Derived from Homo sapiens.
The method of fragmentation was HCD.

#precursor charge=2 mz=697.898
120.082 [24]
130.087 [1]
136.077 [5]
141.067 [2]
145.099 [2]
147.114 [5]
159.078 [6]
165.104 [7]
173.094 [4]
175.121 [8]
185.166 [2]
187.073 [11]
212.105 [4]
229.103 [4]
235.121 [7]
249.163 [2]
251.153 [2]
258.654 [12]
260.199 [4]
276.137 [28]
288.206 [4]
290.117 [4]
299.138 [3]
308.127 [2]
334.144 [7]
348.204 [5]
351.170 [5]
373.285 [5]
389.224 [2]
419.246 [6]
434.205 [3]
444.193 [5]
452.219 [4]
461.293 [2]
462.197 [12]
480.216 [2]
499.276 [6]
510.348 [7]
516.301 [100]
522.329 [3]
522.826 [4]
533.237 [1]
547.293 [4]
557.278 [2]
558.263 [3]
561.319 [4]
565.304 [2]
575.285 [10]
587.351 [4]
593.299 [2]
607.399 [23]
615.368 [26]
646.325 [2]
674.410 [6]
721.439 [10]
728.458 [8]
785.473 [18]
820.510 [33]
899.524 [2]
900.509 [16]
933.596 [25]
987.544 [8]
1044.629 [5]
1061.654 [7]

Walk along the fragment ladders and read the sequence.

Precursor m/z 697.898, charge 2+, neutral mass 1393.781 Da.

y ladder as read from the C-terminus, with water plus a proton (19.018) as the base:
y1 147.114: +128.096 = K
y2 260.199: +113.085 = L/I
y3 373.285: +113.086 = L/I
y4 510.348: +137.063 = H
y5 607.399: +97.051 = P
y6 721.439: +114.040 = N
y7 820.510: +99.071 = V
y8 933.596: +113.086 = L/I
y9 1061.654: +128.058 = Q
From the end of the y ladder to the whole peptide (MH+): 333.13 = maybe F + W; order not shown

The b series is read from the N-terminus and starts from a proton (1.007):
b 187.073: +186.066 = maybe W, or A + D, or E + G; order not shown
b 334.144: +147.071 = F
b 462.197: +128.053 = Q
b 575.285: +113.088 = L/I

These singly charged ions give only part of the sequence: [186.066]FQLVNPHLLK. I and L are not distinguished.

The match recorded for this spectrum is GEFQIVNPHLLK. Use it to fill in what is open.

186.066 = GE (calculated 186.064)
Total: 1393.772 Da calculated, 1393.781 Da from the precursor.

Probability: 0.99
Ion assignments: {"147.11": "y1 +K", "260.20": "y2 +L", "373.29": "y3 +L", "510.35": "y4 +H", "607.40": "y5 +P", "721.44": "y6 +N", "820.51": "y7 +V", "933.60": "y8 +I", "1061.65": "y9 +Q", "187.07": "b2 +GE", "334.14": "b3 +F", "462.20": "b4 +Q", "575.29": "b5 +I", "130.09": "y1-NH3", "1044.63": "y9-NH3", "444.19": "b4-H2O", "557.28": "b5-H2O", "558.26": "b5-NH3", "159.08": "a2", "434.21": "a4", "547.29": "a5", "348.20": "internal PHL", "389.22": "internal FQI", "461.29": "internal PHLL", "120.08": "immonium F"}